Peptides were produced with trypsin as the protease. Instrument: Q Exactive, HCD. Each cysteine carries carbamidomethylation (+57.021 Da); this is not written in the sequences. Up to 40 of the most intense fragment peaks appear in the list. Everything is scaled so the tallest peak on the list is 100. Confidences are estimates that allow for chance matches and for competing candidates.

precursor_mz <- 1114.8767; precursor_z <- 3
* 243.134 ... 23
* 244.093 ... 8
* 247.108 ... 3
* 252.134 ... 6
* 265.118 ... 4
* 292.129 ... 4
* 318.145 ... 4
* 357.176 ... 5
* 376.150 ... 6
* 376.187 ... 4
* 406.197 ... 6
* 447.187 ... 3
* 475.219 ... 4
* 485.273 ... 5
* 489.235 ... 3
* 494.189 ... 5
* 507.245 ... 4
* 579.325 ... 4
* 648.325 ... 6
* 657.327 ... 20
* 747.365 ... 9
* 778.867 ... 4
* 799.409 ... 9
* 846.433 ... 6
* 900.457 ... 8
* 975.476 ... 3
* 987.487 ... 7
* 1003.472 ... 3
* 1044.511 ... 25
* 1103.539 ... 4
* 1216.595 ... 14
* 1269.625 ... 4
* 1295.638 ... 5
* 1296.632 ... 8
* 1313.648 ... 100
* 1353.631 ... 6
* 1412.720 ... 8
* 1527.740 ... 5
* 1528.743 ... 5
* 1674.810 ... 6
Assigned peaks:
y4 579.325
y6 799.409
y7 900.457
y8 987.487
y9 1044.511
y11 1216.595
y12 1313.648
y12^2 657.327
y13 1412.720
y14 1527.740
y15 1674.810
b2 243.134
b3 406.197
b4 507.245
y12-NH3 1296.632
y12-H2O^2 648.325
b4-H2O 489.235
QD internal 244.093
YT-H2O internal 247.108
YT internal 265.118
YQ internal 292.129
QDI internal 357.176
IFD internal 376.187
QDIK internal 485.273
SYQD internal 494.189
y14 M+1 1528.743
Leading candidate: LEYTASYQDIKDQIFDVPTAGSTGYQYLR [fairly high, 90%]
Modifications: none
Formula: C151H224N36O50
Calculated mass: 3341.6092 Da
Precursor mass error: -0.3 ppm
Share of listed intensity explained: 82%
Backbone bonds with an ion: 13 of 28
Residues the ladder does not order: L1-E2, A5-I14, T19-A20, G24-Y25, Q26-R29